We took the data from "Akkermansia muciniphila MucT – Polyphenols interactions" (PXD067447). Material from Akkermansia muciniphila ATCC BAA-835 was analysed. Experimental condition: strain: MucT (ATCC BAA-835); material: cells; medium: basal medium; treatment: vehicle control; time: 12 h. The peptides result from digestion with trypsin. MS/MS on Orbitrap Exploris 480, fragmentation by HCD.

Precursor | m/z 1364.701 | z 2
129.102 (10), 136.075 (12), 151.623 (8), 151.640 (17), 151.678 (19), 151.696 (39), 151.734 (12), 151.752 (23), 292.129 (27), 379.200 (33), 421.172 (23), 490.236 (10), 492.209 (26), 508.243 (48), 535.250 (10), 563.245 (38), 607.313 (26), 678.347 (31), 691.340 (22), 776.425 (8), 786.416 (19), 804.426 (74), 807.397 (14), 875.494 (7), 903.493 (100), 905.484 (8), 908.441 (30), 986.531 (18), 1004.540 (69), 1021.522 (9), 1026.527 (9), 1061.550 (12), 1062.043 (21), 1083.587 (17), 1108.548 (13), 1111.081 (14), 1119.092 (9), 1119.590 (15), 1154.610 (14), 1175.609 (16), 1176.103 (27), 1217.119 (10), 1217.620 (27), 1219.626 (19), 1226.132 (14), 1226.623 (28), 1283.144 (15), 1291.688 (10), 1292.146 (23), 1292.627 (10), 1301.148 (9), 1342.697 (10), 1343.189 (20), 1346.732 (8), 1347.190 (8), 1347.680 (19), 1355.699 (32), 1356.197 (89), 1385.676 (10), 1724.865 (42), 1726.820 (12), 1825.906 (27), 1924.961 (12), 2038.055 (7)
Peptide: YQEAAKLVTPNKNYSITEAVETMK
How sure: very high
PTMs: none | Chemical formula: C120H194N30O40S | Calculated monoisotopic mass: 2727.3789 Da | Matched intensity: 79% | Bond coverage: 18 of 23 | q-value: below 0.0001 | Protein: Large ribosomal subunit protein uL1 (rplA, B2UQY5) | Position in protein: 9-32 | Species: Akkermansia muciniphila | Observed mass: 2727.387 Da | Order not fixed by the main ion series: Y1-Q2, P10-K12, N13-Y14, M23-K24
Peaks accounted for: 903.493 [b_8], 1356.197 [precursor-NH3²⁺], 804.426 [b_7], 1004.540 [b_9], 508.243 [y_4], 1724.865 [y_15], 563.245 [b_5], 379.200 [y_3], 1355.699 [precursor-H2O²⁺], 678.347 [y_6], 908.441 [y_8], 1226.623 [b_22²⁺ 13C], 1825.906 [y_16], 1176.103 [b_21²⁺ 13C], 1217.620 [b_22-NH3²⁺], 292.129 [b_2], 492.209 [b_4], 607.313 [y_5], 421.172 [b_3], 691.340 [b_6], 1062.043 [b_19²⁺ 13C], 786.416 [b_7-H2O], 986.531 [b_9-H2O], 1083.587 [y_19²⁺], 1175.609 [b_21²⁺], 1119.590 [y_20²⁺ 13C], 1111.081 [b_20²⁺], 1226.132 [b_22²⁺], 807.397 [y_7], 1154.610 [y_21²⁺], 1108.548 [y_10], 136.075 [immonium Y], 1061.550 [b_19²⁺], 1924.961 [y_17], 1385.676 [y_12], 129.102 [y_1-H2O], 535.250 [a_5], 1217.119 [b_22-H2O²⁺], 490.236 [y_4-H2O], 1119.092 [y_20²⁺], 1021.522 [y_9], 776.425 [a_7], 2038.055 [y_18], 875.494 [a_8]